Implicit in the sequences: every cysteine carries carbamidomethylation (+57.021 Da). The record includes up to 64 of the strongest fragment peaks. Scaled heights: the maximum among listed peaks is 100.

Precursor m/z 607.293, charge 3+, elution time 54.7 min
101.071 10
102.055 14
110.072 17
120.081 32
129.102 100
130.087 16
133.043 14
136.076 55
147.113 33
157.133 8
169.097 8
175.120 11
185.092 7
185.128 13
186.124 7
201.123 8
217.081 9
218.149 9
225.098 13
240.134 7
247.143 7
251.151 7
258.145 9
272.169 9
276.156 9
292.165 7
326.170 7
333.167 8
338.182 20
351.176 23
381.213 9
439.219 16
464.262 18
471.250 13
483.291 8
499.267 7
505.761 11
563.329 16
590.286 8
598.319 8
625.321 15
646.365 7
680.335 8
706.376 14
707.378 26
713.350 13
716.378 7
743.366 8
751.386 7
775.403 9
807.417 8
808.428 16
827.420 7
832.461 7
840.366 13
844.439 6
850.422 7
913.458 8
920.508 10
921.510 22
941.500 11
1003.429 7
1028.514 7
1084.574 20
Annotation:
m/z 147.113: y1+ +K
m/z 276.156: y2+ +E
m/z 439.219: y3+ +Y
m/z 625.321: y5+ +SV
m/z 351.176: b3+ +NVH
m/z 464.262: b4+ +I
m/z 563.329: b5+ +V
m/z 129.102: y1-H2O+
m/z 130.087: y1-NH3+
m/z 258.145: y2-H2O+
m/z 333.167: b3-H2O+
m/z 646.365: b6-H2O+
m/z 775.403: b7-H2O+
m/z 186.124: a2+
m/z 101.071: imm Q
m/z 102.055: imm E
m/z 110.072: imm H
m/z 133.043: imm C(cam)
m/z 136.076: imm Y
First choice: NVHIVTECNQSVYEK (prob. 0.99)
Chemical formula: C77H122N22O27S
Calculated mass: 1818.8570 Da
Bond coverage: 7 of 14
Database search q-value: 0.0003
Protein match: Inosine/uridine-preferring nucleoside hydrolase domain-containing protein (DPMN_149837, A0A9D4FC40)
Measured neutral mass: 1818.857 Da
Order not fixed by the main ion series: N1-H3, T6-Q10, S11-V12

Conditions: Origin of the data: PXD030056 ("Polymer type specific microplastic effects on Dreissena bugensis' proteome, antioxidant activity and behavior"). The sample originates from Dreissena rostriformis bugensis. Digestive gland lysed in urea/thiourea/CHAPS buffer, sonicated, reduced, alkylated and trypsin-digested in solution; nano-LC on PepMap C18 (50 cm) with 170 min gradient; Q Exactive HF-X data-dependent acquisition, top 15. Conditions of this sample: material: digestive gland. The peptides come from proteins digested with trypsin. Note that the instrument was Q Exactive HF-X.